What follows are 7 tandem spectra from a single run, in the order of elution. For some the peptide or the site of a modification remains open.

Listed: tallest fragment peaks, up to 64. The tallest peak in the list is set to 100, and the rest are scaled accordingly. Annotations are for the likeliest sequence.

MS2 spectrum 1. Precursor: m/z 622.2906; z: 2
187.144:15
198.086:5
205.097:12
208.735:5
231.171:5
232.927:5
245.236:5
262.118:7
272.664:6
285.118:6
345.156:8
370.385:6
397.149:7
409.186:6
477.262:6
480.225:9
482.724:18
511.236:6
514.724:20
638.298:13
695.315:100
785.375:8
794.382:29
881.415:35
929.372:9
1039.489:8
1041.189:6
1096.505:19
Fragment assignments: {"695.315": "y7", "881.415": "y9", "794.382": "y8", "1096.505": "y12", "482.724": "y10-H2O^2", "638.298": "y6", "205.097": "b2", "480.225": "y4", "345.156": "b4-H2O", "1039.489": "y11", "262.118": "b3", "511.236": "y11-H2O^2", "409.186": "y3"}
ID: FGGTSVGSAAAM[Dioxidation]R - 85%
Matched intensity: 70%
Precursor neutral mass: 1242.567 Da
Residues the ladder does not order: S8-A9, A11-R13

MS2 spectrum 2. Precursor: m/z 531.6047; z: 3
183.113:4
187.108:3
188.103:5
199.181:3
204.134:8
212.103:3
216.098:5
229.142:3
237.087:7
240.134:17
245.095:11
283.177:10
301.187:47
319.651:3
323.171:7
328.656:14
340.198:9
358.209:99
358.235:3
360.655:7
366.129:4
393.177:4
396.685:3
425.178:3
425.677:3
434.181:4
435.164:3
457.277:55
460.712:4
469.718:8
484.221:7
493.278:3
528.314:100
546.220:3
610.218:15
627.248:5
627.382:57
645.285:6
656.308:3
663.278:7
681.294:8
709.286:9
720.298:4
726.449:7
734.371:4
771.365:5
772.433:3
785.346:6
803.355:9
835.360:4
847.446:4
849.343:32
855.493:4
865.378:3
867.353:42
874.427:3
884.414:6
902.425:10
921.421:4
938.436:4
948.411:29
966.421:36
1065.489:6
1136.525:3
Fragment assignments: {"528.314": "y6", "358.209": "y4", "627.382": "y7", "457.277": "y5", "301.187": "y3", "867.353": "b7", "966.421": "b8", "849.343": "b7-H2O", "948.411": "b8-H2O", "240.134": "b2-H2O", "610.218": "internal-P[Oxidation]M[Oxidation]YGE", "902.425": "b8-CH4SO", "283.177": "y3-H2O", "709.286": "internal-P[Oxidation]M[Oxidation]YGEV", "340.198": "y4-H2O", "803.355": "b7-CH4SO", "681.294": "b5", "204.134": "y2", "726.449": "y8", "360.655": "b6-H2O^2", "663.278": "b5-H2O", "1065.489": "b9", "434.181": "b7^2", "720.298": "b6-H2O", "855.493": "y9", "187.108": "y2-NH3", "1136.525": "b10", "425.677": "b7-H2O^2 iso1", "425.178": "b7-H2O^2", "229.142": "y5^2", "212.103": "internal-GPG"}
ID: EKP[Oxidation]M[Oxidation]YGEVVAVGPGK - 60%
Precursor neutral mass: 1591.792 Da

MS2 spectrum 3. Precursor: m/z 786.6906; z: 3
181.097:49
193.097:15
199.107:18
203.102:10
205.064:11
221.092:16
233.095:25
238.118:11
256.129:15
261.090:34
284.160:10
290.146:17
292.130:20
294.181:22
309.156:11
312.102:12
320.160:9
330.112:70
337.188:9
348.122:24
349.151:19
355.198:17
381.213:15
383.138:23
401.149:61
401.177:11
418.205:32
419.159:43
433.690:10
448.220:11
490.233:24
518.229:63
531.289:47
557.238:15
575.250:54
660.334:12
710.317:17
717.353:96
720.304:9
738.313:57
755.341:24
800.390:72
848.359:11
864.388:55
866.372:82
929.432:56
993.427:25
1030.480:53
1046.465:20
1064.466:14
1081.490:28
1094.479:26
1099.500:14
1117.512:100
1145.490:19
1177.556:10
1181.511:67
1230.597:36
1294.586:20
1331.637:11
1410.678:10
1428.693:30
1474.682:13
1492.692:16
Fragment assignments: {"1117.512": "y10-CH4SO", "717.353": "y6", "866.372": "b8", "800.390": "y7-CH4SO", "330.112": "b3-H2O", "1181.511": "y10", "518.229": "b5", "401.149": "b4-H2O", "738.313": "b7", "929.432": "y8-CH4SO", "864.388": "y7", "575.250": "b6", "1030.480": "y9-CH4SO", "181.097": "internal-PT-H2O", "531.289": "y4", "419.159": "b4", "1230.597": "y11-CH4SO", "261.090": "b2", "418.205": "y3", "1428.693": "y13-CH4SO", "1094.479": "y9", "993.427": "y8", "233.095": "a2", "490.233": "a5", "348.122": "b3", "292.130": "internal-YQ", "1294.586": "y11", "1046.465": "b10-H2O", "349.151": "internal-GYQ", "199.107": "internal-PT", "355.198": "internal-PSAV", "710.317": "a7", "290.146": "y2", "1492.692": "y13", "221.092": "internal-GY", "193.097": "internal-GY-CO", "256.129": "internal-PSA", "557.238": "b6-H2O", "1064.466": "b10", "1474.682": "y13-H2O", "660.334": "y5", "205.064": "internal-M[Oxidation]G", "238.118": "internal-PSA-H2O", "401.177": "y3-NH3", "448.220": "internal-VGYQ", "1331.637": "y12-CH4SO", "848.359": "b8-H2O", "1177.556": "b11", "320.160": "internal-VGY", "720.304": "b7-H2O"}
ID: M[Dioxidation]PSAVGYQPTLSTEM[Oxidation]GELQDR - 90%
Matched intensity: 88%
Precursor neutral mass: 2357.050 Da
Residues the ladder does not order: M1-P2, P9-T10, D20-R21

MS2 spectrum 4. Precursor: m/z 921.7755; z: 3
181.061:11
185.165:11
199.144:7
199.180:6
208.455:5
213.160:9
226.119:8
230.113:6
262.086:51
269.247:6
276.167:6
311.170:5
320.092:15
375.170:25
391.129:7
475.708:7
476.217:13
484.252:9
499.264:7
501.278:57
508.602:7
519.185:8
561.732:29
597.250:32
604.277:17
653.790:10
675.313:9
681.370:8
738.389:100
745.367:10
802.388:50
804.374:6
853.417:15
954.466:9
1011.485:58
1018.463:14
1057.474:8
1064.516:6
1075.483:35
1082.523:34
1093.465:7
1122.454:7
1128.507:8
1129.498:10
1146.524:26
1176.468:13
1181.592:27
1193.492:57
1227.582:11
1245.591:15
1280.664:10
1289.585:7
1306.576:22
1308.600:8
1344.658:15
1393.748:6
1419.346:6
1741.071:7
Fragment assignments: {"738.389": "y7-CH4SO", "1011.485": "y10-CH4SO", "501.278": "y4", "1193.492": "b12", "802.388": "y7", "1075.483": "y10", "1082.523": "y11-CH4SO", "1181.592": "y12-CH4SO", "1146.524": "y11", "1306.576": "b13", "853.417": "y8-CH4SO", "1245.591": "y12", "1344.658": "y13", "1018.463": "y9", "1176.468": "b12-NH3", "1227.582": "y12-H2O", "745.367": "y6", "1129.498": "y11-NH3", "1280.664": "y13-CH4SO", "954.466": "y9-CH4SO", "484.252": "y4-NH3", "681.370": "y6-CH4SO", "1128.507": "y11-H2O", "1057.474": "y10-H2O", "1122.454": "b11", "1393.748": "y14-CH4SO", "230.113": "internal-TGA", "276.167": "y2"}
ID: NMITGAAQM[Dioxidation]DGAILVVAGTDGPM[Oxidation]PQTR - 20%; or NM[Dioxidation]ITGAAQMDGAILVVAGTDGPM[Oxidation]PQTR - 10%
Positional isomers that this scan does not fully resolve.
Precursor neutral mass: 2762.305 Da

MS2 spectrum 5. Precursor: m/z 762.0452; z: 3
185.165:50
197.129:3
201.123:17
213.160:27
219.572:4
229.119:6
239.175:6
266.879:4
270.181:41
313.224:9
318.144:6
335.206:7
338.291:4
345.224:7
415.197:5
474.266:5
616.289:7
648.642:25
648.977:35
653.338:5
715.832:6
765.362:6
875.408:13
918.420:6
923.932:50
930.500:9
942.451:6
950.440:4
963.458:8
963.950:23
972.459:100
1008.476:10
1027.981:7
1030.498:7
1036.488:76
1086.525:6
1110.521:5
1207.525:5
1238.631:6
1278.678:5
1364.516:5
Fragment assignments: {"972.459": "y18^2", "1036.488": "y20^2", "923.932": "y17^2", "185.165": "a2", "270.181": "b3", "213.160": "b2", "963.950": "y18-NH3^2", "875.408": "y16^2", "930.500": "y9", "963.458": "y18-H2O^2", "1027.981": "y20-NH3^2", "345.224": "y3", "318.144": "internal-PGY", "765.362": "y14^2", "715.832": "y13^2", "415.197": "internal-PPGY", "474.266": "y4"}
ID: LVGAPPGYVGYEEGGQLTEAVR plus a sodium ion in place of a proton (+21.982 Da), site not determined - 40%
Precursor neutral mass: 2283.114 Da

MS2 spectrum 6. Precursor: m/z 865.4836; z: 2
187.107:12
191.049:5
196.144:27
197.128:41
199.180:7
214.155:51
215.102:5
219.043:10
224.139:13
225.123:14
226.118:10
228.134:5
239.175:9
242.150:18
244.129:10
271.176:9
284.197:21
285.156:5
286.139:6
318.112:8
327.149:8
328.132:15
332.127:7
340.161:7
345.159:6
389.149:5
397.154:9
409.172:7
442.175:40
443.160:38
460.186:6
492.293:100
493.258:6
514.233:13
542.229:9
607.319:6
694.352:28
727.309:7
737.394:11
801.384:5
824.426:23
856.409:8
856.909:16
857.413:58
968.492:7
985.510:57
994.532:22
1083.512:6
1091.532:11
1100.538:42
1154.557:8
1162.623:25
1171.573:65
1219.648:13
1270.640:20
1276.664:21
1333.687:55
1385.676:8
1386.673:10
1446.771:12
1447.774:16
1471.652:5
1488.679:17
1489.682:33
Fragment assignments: no assignments
ID: none found
Precursor neutral mass: 1728.953 Da

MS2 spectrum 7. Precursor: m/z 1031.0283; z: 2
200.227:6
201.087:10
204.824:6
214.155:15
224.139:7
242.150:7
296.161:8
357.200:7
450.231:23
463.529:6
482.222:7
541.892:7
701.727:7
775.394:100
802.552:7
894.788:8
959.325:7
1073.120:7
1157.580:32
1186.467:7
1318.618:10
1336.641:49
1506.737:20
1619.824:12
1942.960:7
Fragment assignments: no assignments
ID: no peptide assigned
Precursor neutral mass: 2060.042 Da

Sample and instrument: The material is from Chlorobaculum tepidum TLS. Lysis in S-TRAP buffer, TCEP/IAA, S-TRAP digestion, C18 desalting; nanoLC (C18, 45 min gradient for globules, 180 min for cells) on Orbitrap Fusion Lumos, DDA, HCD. Conditions of this sample: material: extracellular sulfur globules; time: 20 hours post incubation. The digestion used trypsin. Ions fragmented via HCD.